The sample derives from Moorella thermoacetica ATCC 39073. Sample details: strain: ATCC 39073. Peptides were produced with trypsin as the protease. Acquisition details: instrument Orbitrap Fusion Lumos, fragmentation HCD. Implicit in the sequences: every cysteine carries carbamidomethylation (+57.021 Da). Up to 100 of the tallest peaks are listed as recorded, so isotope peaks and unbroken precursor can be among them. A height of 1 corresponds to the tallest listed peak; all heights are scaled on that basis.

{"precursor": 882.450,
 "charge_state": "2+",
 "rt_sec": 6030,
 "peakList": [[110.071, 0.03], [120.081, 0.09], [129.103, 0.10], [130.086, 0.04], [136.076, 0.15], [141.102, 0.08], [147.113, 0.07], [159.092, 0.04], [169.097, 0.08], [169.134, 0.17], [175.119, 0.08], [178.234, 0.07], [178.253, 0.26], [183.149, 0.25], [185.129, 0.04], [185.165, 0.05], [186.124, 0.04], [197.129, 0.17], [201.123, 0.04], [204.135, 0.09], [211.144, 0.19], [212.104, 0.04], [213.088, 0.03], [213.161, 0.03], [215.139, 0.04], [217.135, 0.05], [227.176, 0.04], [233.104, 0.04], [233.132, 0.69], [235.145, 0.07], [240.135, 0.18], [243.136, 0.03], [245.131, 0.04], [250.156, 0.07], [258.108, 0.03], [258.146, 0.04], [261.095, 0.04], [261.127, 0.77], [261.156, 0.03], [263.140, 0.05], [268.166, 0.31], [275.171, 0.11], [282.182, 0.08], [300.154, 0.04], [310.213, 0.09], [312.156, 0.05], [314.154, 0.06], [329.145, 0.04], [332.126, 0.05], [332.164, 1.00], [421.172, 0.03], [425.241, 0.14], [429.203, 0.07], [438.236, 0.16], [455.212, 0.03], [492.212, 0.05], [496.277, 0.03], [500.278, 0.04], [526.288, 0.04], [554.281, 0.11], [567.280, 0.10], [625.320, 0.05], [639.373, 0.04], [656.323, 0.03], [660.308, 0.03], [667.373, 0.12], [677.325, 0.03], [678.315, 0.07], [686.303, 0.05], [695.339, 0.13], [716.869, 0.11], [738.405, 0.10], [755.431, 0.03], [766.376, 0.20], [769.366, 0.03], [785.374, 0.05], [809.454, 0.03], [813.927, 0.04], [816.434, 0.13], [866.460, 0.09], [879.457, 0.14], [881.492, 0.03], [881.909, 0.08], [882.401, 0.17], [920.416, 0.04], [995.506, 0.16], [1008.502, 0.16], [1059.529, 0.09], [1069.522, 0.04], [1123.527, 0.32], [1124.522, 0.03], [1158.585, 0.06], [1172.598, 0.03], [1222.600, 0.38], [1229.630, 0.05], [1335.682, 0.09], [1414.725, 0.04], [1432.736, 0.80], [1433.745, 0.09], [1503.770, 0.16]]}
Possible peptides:
1. M[Oxidation]IAPIVDELAQEYAGK (near certain, 99%)
Mods: oxidation on M1; Molecular formula: C78H126N18O26S; Theoretical neutral mass: 1762.8811 Da; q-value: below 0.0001; Observed mass: 1762.885 Da; Order taken from the database: M1-I2
Fragment ions: [(147.113, "y1 +K"), (204.135, "y2 +G"), (275.171, "y3 +A"), (438.236, "y4 +Y"), (567.280, "y5 +E"), (695.339, "y6 +Q"), (766.376, "y7 +A"), (879.457, "y8 +L"), (1008.502, "y9 +E"), (1123.527, "y10 +D"), (1222.600, "y11 +V"), (1335.682, "y12 +I"), (1432.736, "y13 +P"), (716.869, "y13(2+)"), (1503.770, "y14 +A"), (261.127, "b2 +M[Oxidation]I"), (332.164, "b3 +A"), (129.103, "y1-18"), (130.086, "y1-17"), (186.124, "y2-18"), (258.146, "y3-17"), (677.325, "y6-18"), (678.315, "y6-17"), (1414.725, "y13-18"), (197.129, "b2-64"), (268.166, "b3-64"), (314.154, "b3-18"), (233.132, "a2"), (141.102, "internal-AP-28"), (169.097, "internal-AP"), (183.149, "internal-PI-28"), (185.129, "internal-IA"), (185.165, "internal-IV-28"), (211.144, "internal-PI"), (213.161, "internal-IV"), (215.139, "internal-EL-28"), (243.136, "internal-EL"), (258.108, "internal-QE"), (282.182, "internal-IAP"), (310.213, "internal-PIV"), (329.145, "internal-AQE"), (421.172, "internal-QEY"), (425.241, "internal-PIVD"), (492.212, "internal-AQEY"), (554.281, "internal-PIVDE"), (136.076, "Y immonium"), (1124.522, "y10 iso1"), (1433.745, "y13 iso1")]